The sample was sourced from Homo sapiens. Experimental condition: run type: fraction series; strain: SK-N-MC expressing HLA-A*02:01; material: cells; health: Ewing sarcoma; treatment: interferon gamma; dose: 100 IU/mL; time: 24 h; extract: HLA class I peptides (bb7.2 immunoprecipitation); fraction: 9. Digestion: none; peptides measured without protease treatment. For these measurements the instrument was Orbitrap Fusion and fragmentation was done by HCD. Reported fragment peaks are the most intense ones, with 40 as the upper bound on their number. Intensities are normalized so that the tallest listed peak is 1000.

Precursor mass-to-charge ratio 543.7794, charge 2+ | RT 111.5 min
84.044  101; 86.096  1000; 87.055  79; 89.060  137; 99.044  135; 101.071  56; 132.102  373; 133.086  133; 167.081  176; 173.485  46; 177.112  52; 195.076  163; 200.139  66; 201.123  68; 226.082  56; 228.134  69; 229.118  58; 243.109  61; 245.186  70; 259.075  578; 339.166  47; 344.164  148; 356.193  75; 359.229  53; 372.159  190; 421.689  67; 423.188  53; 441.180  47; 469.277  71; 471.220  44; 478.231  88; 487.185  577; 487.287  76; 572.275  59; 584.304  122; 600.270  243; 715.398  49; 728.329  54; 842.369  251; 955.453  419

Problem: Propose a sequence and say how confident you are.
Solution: (pyro)-QM(ox)IDLQNLL (99%)

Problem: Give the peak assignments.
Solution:
mz,ion
132.102,y1
245.186,y2
359.229,y3
487.287,y4
715.398,y6
259.075,b2
372.159,b3
487.185,b4
600.270,b5
728.329,b6
842.369,b7
955.453,b8
469.277,y4-H2O
195.076,b2-CH4SO
423.188,b4-CH4SO
84.044,a1
344.164,a3
572.275,a5
200.139,NL-CO internal
201.123,ID-CO internal
228.134,NL internal
229.118,ID internal
243.109,QN internal
356.193,LQN internal
471.220,DLQN internal
86.096,Imm-L/I
87.055,Imm-N
101.071,Imm-Q

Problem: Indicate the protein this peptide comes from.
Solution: U3 small nucleolar RNA-associated protein 14 homolog A (UTP14A, Q9BVJ6), residues 557 to 565.

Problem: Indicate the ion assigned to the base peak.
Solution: mz=86.096; ion=Imm-L/I; description=the immonium ion of leucine or isoleucine

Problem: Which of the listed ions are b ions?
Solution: b2, b3, b4, b5, b6, b7 and b8.